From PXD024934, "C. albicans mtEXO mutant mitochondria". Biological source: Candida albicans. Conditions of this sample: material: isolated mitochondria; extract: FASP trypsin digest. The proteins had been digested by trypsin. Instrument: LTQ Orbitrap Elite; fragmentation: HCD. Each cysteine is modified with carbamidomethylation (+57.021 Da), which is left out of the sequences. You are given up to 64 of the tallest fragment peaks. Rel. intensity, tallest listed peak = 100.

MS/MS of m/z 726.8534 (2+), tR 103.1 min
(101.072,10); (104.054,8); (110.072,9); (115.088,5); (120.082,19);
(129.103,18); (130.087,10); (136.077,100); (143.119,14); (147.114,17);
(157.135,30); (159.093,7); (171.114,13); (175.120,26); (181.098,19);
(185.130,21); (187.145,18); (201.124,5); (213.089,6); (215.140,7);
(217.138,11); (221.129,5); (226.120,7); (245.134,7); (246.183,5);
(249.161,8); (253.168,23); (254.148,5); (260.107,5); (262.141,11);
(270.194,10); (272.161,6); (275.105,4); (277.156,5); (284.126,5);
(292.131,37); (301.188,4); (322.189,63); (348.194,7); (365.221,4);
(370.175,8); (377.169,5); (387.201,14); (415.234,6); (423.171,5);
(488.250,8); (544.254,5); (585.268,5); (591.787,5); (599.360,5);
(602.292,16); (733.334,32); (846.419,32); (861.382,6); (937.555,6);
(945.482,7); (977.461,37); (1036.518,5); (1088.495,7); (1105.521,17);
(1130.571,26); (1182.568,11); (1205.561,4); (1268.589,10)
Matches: {"ALYQMLMNTPDR": 0.99}
Elemental formula: C62H101N17O19S2
Theoretical neutral mass: 1451.6901 Da
Explained intensity: 54%
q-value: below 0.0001
From protein: Fre7p (FRE7, A0A1D8PTG2)
Observed mass: 1451.692 Da
Stretches of unproven order: A1-L2, P10-D11
Annotated peaks:
* 101.072 = Imm-Q
* 104.054 = Imm-M
* 136.077 = Imm-Y
* 157.135 = a2
* 175.120 = y1
* 185.130 = b2
* 213.089 = PD internal
* 217.138 = ML-CO internal
* 245.134 = ML internal
* 249.161 = LY-CO internal
* 260.107 = QM internal
* 277.156 = LY internal
* 292.131 = YQ internal
* 348.194 = b3
* 370.175 = y3-NH3
* 387.201 = y3
* 423.171 = YQM internal
* 488.250 = y4
* 544.254 = y9-H2O²⁺
* 585.268 = y5-NH3
* 602.292 = y5
* 733.334 = y6
* 846.419 = y7
* 977.461 = y8
* 1088.495 = y9-NH3
* 1105.521 = y9
* 1268.589 = y10